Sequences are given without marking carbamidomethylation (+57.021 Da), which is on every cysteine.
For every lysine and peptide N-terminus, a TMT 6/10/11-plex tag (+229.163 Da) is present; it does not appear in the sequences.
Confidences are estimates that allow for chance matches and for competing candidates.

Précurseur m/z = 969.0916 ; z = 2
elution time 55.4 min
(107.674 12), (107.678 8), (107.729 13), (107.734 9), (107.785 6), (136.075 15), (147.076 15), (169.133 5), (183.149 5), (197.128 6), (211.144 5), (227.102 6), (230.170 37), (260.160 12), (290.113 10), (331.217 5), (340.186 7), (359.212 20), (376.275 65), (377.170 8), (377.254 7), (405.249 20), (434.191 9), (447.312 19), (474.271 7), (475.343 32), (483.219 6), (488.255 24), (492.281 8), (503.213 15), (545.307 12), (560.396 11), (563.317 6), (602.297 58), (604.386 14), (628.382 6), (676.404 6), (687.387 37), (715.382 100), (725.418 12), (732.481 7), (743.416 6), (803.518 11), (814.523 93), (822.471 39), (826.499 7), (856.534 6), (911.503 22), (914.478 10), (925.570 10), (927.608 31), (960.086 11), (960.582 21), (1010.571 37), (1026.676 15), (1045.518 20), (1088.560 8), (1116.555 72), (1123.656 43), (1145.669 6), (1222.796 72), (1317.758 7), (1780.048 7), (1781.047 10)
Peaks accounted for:
376.275	y1
475.343	y2
604.386	y3
814.523	y5
927.608	y6
1026.676	y7
1222.796	y9
359.212	b1
488.255	b2
602.297	b3
715.382	b4
911.503	b6
1010.571	b7
1123.656	b8
331.217	a1
687.387	a4
960.086	precursor-H2O++
960.582	precursor-NH3++
169.133	internal PV-CO
183.149	internal LP-CO
197.128	internal PV
211.144	internal LP
340.186	internal PLE
230.170	tag ion
Best hit: EENLPVVLPLEVK - 99%
Mods: only the fixed ones; Error: +1.9 ppm; Matched intensity: 61%; Cleavages seen: 10 of 12; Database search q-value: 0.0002; Species: Oceanidesulfovibrio marinus; Observed mass: 1936.169 Da

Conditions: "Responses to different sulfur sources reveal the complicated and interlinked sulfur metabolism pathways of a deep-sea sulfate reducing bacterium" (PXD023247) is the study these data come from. The sample comes from Oceanidesulfovibrio marinus. A sulfate-reducing bacterium isolated from deep-sea cold seep sediment was grown in sulfate-reducing medium with different added sulfur sources (sulfate, thiosulfate, sulfite, sulfide) or incubated in situ at a cold seep versus the laboratory, and its proteome was compared by TMT-labelled quantitative proteomics. The runs are high-pH reverse-phase fractions of a pooled TMT-labelled peptide mixture. Experimental condition: run type: fraction series; strain: CS1; material: cells. Protein digestion was performed with trypsin. The instrument in this experiment was Q Exactive Plus; ions were fragmented by HCD.